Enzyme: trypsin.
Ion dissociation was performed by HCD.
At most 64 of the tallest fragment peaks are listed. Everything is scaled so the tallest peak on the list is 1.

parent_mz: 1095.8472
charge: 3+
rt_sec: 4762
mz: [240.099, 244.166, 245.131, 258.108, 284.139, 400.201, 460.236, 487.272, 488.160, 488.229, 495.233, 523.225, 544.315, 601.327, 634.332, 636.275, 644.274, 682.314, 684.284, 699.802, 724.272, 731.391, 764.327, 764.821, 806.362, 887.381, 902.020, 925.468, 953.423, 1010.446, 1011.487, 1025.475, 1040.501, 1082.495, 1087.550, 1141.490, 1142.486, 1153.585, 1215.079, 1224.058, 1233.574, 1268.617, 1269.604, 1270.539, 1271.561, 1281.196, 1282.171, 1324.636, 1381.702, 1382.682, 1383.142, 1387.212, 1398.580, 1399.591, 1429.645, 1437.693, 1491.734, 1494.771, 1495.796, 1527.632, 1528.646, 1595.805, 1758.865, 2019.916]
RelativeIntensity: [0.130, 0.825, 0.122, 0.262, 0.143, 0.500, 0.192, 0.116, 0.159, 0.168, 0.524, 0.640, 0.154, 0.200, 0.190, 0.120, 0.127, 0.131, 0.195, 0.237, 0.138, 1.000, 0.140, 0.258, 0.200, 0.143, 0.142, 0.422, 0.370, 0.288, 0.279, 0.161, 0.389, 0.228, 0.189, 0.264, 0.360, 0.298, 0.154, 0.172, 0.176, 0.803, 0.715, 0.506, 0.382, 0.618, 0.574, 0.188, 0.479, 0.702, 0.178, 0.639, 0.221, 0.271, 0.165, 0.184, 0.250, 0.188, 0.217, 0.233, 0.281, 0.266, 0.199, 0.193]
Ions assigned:
- b3-H2O, 240.099
- y2, 244.166
- int(PF), 245.131
- b3, 258.108
- int(PW), 284.139
- y4, 487.272
- int(PWFG), 488.229
- a5, 495.233
- b5, 523.225
- y5, 634.332
- b12(2+), 699.802
- y6, 731.391
- b13(2+), 764.327
- b7, 806.362
- b15-H2O(2+), 887.381
- y8, 925.468
- b8, 953.423
- b9, 1010.446
- y9, 1040.501
- b10, 1141.490
- b10 isotope, 1142.486
- y10, 1153.585
- y11, 1268.617
- b11, 1270.539
- y22-H2O(2+), 1324.636
- y12, 1381.702
- b12, 1398.580
- b12 isotope, 1399.591
- y13, 1494.771
- b13, 1527.632
- b13 isotope, 1528.646
- y14, 1595.805
- y15, 1758.865
Candidates: {"AADQHPWFGMEQEYTLLDIDGHPFGWPK": "99%"}
Mods: none
Formula: C153H209N37O43S
Precursor error: +5.2 ppm
Bonds covered: 20 of 27
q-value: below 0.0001
Precursor neutral mass: 3284.520 Da